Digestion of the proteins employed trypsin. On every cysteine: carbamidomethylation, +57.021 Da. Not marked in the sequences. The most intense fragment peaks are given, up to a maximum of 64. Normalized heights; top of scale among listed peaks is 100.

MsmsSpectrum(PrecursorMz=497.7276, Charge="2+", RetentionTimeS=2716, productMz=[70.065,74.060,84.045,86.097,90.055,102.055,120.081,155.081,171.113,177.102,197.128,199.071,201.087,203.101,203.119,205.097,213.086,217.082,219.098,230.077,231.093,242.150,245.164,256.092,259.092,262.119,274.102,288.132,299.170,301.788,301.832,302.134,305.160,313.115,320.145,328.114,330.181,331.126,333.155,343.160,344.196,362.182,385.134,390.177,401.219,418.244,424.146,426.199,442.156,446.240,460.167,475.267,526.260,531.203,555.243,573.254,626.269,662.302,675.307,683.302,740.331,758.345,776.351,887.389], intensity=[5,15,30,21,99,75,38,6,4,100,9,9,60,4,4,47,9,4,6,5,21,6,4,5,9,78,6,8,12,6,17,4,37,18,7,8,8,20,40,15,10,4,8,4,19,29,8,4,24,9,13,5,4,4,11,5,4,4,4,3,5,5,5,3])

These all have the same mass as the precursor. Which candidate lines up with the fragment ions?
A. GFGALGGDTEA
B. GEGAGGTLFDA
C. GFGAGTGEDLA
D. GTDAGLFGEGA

Answer: A, GFGALGGDTEA.

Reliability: 99%
Peak annotations: T immonium at 74.060, E-H2O immonium at 84.045, L/I immonium at 86.097, y1+ at 90.055, E immonium at 102.055, F immonium at 120.081, LG internal at 171.113, a2+ at 177.102, DT-H2O internal at 199.071, y2-H2O+ at 201.087, b2+ at 205.097, DT internal at 217.082, y2+ at 219.098, GGD internal at 230.077, GAL internal at 242.150, GDT-H2O internal at 256.092, b3+ at 262.119, GDT internal at 274.102, GALG internal at 299.170, y3-H2O+ at 302.134, a4+ at 305.160, y3+ at 320.145, GGDT internal at 331.126, b4+ at 333.155, LGGD internal at 343.160, a5+ at 418.244, b5+ at 446.240, y6-H2O+ at 531.203, y7+ at 662.302, b8+ at 675.307, b9-H2O+ at 758.345, b9+ at 776.351, b10-H2O+ at 887.389